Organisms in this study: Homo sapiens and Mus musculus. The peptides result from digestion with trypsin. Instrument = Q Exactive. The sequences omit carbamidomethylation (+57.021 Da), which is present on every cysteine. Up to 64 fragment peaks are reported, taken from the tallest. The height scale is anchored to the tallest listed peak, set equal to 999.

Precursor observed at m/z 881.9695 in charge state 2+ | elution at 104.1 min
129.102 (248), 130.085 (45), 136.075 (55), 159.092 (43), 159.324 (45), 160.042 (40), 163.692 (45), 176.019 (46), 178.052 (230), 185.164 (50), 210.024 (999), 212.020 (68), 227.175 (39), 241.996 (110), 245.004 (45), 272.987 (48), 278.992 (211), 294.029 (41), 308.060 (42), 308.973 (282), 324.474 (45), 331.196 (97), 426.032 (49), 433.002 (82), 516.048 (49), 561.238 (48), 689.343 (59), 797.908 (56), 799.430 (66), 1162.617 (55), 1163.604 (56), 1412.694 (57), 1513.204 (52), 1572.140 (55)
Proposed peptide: KLVMEPTFKPWQMK (prob. 60%) or something unlisted (prob. 40%)
Peaks accounted for:
129.102  y1-H2O
799.430  b7
689.343  y5
1162.617  y9
130.085  y1-NH3
159.092  immonium W